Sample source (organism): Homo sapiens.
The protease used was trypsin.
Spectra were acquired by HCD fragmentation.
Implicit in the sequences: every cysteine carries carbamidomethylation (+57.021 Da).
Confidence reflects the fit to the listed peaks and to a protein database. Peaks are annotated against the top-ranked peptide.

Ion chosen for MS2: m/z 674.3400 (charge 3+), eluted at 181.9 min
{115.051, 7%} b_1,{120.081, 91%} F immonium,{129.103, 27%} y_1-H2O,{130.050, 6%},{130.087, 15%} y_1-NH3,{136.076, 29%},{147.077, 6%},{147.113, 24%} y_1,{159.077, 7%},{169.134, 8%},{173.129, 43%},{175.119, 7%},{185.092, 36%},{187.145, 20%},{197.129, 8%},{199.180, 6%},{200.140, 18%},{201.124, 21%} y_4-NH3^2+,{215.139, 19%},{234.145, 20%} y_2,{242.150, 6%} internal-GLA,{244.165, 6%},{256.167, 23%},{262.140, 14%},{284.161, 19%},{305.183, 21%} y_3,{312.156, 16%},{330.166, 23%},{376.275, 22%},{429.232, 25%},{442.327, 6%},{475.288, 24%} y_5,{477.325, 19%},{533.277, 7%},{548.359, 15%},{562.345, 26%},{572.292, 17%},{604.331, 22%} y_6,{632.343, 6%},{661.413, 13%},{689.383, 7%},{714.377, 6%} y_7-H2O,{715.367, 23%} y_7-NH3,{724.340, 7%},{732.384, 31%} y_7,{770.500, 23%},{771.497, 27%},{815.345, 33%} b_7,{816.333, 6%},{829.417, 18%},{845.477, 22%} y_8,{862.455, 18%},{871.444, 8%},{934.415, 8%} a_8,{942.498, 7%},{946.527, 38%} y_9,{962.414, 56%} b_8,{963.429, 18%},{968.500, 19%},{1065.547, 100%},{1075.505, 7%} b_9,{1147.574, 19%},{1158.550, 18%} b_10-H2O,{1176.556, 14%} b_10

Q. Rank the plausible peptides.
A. {"[Carbamyl]-ATGRPECFLTIQEGLASK": "very strong, 99%"}

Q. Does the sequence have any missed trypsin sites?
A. It has none.

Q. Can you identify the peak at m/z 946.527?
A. The signal at m/z 946.527 corresponds to y_9, namely the last 9 residues (TIQEGLASK), charge 1+.

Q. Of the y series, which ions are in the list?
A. y1, y2, y3, y5, y6, y7, y8 and y9.

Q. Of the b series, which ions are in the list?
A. b1, b7, b8, b9 and b10.